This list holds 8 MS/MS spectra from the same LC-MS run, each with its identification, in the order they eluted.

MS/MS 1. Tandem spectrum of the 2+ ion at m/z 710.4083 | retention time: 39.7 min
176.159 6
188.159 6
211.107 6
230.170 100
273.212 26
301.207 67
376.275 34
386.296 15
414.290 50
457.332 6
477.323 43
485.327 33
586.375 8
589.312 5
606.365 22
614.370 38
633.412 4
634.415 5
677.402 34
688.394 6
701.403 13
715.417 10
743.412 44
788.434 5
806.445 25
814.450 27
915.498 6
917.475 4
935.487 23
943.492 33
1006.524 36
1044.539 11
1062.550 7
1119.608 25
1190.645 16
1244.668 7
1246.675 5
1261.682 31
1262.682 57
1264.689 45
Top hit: (+229.16)-ALAEEAETK(+229.16)
Certainty: confident, 99%
Close rivals: nothing close
Ions assigned: 376.275 y1, 477.323 y2, 606.365 y3, 677.402 y4, 806.445 y5, 935.487 y6, 1006.524 y7, 1119.608 y8, 301.207 b1, 414.290 b2, 485.327 b3, 614.370 b4, 743.412 b5, 814.450 b6, 943.492 b7, 1044.539 b8, 788.434 y5-H2O, 917.475 y6-H2O, 273.212 a1, 386.296 a2, 457.332 a3, 586.375 a4, 715.417 a5, 915.498 a7, 701.403 p-H2O 2+, 230.170 tag ion

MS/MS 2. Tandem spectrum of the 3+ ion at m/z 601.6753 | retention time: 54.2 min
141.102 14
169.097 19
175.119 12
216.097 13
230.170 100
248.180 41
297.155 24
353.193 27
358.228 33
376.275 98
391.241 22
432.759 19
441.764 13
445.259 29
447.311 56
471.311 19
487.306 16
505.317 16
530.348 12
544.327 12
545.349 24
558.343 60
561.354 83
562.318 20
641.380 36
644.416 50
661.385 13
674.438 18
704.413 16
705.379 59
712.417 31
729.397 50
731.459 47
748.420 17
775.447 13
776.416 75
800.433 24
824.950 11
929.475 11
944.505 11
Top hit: (+229.16)-QSLM(+15.99)APAQGLNAK(+229.16)
Certainty: confident, 99%
Close rivals: nothing close
Ions assigned: 376.275 y1, 447.311 y2, 561.354 y3, 674.438 y4, 731.459 y5, 358.228 b1, 445.259 b2, 558.343 b3, 705.379 b4, 776.416 b5, 944.505 b7, 544.327 y3-NH3, 641.380 b4-CH4SO, 712.417 b5-CH4SO, 530.348 a3, 748.420 a5, 141.102 int AP-CO, 169.097 int AP, 297.155 int PAQ, 230.170 tag ion

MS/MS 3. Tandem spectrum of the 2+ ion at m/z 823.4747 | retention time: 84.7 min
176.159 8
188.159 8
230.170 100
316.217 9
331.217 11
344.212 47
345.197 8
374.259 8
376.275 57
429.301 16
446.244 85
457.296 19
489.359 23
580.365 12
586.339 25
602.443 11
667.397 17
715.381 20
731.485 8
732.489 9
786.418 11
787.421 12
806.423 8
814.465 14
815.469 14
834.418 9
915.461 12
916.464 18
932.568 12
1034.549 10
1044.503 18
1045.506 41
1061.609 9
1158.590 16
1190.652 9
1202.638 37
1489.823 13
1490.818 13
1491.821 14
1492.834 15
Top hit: (+229.16)-NIEEAEEILK(+229.16)
Certainty: confident, 99%
Close rivals: nothing close
Ions assigned: 376.275 y1, 489.359 y2, 602.443 y3, 731.485 y4, 344.212 b1, 457.296 b2, 586.339 b3, 715.381 b4, 786.418 b5, 915.461 b6, 1044.503 b7, 316.217 a1, 429.301 a2, 814.465 p-H2O 2+, 230.170 tag ion

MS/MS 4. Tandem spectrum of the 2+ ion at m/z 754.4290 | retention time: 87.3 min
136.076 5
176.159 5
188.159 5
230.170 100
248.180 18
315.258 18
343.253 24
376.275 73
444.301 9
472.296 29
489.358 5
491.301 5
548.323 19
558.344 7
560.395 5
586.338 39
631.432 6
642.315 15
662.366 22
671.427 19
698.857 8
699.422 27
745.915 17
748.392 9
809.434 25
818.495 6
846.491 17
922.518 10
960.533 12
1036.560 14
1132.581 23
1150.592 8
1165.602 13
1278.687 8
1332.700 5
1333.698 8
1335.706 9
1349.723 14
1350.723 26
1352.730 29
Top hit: (+229.16)-LENLFNGDK(+229.16)
Certainty: confident, 99%
Close rivals: nothing close
Ions assigned: 376.275 y1, 491.301 y2, 548.323 y3, 662.366 y4, 809.434 y5, 922.518 y6, 1036.560 y7, 1165.602 y8, 343.253 b1, 472.296 b2, 586.338 b3, 699.422 b4, 846.491 b5, 960.533 b6, 1132.581 b8, 315.258 a1, 444.301 a2, 558.344 a3, 671.427 a4, 818.495 a5, 745.915 p-NH3 2+, 230.170 tag ion

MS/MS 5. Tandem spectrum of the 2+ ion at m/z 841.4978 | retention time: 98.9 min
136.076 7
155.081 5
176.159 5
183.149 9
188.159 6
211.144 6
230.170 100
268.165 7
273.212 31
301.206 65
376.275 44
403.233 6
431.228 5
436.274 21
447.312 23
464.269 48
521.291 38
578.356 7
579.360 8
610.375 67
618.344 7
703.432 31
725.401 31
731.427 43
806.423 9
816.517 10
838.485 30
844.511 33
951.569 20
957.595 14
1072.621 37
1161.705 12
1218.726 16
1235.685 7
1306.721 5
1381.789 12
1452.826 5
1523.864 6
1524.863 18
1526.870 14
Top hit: (+229.16)-AYGPIIIDYAK(+229.16)
Certainty: confident, 99%
Close rivals: nothing close
Ions assigned: 376.275 y1, 447.312 y2, 610.375 y3, 725.401 y4, 838.485 y5, 951.569 y6, 1161.705 y8, 1218.726 y9, 1381.789 y10, 301.206 b1, 464.269 b2, 521.291 b3, 618.344 b4, 731.427 b5, 844.511 b6, 957.595 b7, 1072.621 b8, 1235.685 b9, 1306.721 b10, 273.212 a1, 436.274 a2, 703.432 a5, 816.517 a6, 155.081 int GP, 183.149 int PI-CO, 211.144 int PI, 268.165 int GPI, 431.228 int YGPI, 136.076 immonium Y, 230.170 tag ion

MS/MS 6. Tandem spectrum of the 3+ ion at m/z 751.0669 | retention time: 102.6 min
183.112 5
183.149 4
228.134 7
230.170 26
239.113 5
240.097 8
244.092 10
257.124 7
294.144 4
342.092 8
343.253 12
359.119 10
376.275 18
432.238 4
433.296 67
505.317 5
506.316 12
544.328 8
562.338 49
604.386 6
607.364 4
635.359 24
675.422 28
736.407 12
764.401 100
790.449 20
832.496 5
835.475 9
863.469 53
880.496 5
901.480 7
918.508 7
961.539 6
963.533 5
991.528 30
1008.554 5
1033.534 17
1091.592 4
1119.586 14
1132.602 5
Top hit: (+229.16)-LYEEVQQVDQDLEGK(+229.16)
Certainty: confident, 99%
Close rivals: nothing close
Ions assigned: 376.275 y1, 433.296 y2, 562.338 y3, 675.422 y4, 790.449 y5, 918.508 y6, 1033.534 y7, 1132.602 y8, 343.253 b1, 506.316 b2, 635.359 b3, 764.401 b4, 863.469 b5, 991.528 b6, 1119.586 b7, 544.328 y3-H2O, 901.480 y6-NH3, 607.364 a3, 736.407 a4, 835.475 a5, 963.533 a6, 1091.592 a7, 228.134 int VQ, 244.092 int DQ, 257.124 int QQ, 359.119 int DQD, 230.170 tag ion

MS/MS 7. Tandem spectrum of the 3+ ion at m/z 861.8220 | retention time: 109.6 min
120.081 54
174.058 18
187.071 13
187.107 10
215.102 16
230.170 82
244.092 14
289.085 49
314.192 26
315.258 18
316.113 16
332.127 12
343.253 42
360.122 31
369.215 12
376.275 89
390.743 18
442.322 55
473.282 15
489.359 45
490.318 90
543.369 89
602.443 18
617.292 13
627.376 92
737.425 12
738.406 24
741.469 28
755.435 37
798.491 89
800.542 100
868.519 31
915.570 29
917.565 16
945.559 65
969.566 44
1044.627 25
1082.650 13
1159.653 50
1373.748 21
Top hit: (+229.16)-LVTPTGFVDVDQLTLQHNK(+229.16)
Certainty: confident, 99%
Close rivals: nothing close
Ions assigned: 376.275 y1, 490.318 y2, 627.376 y3, 314.192 y3 2+, 755.435 y4, 868.519 y5, 969.566 y6, 1082.650 y7, 343.253 b1, 442.322 b2, 543.369 b3, 741.469 b5, 798.491 b6, 945.559 b7, 1044.627 b8, 1159.653 b9, 1373.748 b11, 737.425 y4-H2O, 738.406 y4-NH3, 315.258 a1, 917.565 a7, 187.107 int VD-CO, 215.102 int VD, 244.092 int DQ, 617.292 int PTGFVD, 120.081 immonium F, 230.170 tag ion

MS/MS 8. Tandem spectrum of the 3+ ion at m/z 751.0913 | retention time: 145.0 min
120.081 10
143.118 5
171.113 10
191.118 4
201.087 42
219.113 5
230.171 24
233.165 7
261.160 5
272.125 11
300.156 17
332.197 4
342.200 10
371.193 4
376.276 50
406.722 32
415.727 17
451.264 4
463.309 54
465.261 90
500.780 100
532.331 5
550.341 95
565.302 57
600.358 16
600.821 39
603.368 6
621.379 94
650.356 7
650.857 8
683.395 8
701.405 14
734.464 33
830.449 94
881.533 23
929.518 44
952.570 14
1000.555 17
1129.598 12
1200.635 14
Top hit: (+229.16)-VGDVTEVAEAVAFLASSK(+229.16)
Certainty: confident, 99%
Close rivals: nothing close
Ions assigned: 376.276 y1, 463.309 y2, 550.341 y3, 621.379 y4, 734.464 y5, 881.533 y6, 952.570 y7, 600.358 b4, 701.405 b5, 830.449 b6, 929.518 b7, 1000.555 b8, 1129.598 b9, 1200.635 b10, 532.331 y3-H2O, 603.368 y4-H2O, 683.395 b5-H2O, 143.118 int VA-CO, 171.113 int VA, 191.118 int AF-CO, 201.087 int AE, 219.113 int AF, 233.165 int FL-CO, 261.160 int FL, 272.125 int GDV, 300.156 int EVA, 332.197 int AFL, 371.193 int VAEA, 120.081 immonium F, 230.171 tag ion

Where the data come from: Material from Drosophila melanogaster was analysed. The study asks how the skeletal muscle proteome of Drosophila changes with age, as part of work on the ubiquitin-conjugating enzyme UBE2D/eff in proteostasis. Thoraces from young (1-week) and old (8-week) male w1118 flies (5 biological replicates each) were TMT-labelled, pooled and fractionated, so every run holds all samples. Recorded for this sample: run type: fraction series; strain: w1118; material: thorax (skeletal muscle), male; mixed conditions: age 1 week and 8 weeks; fraction: 2. Peptides were generated by digestion with trypsin. Instrument: Orbitrap Fusion; fragmentation: HCD.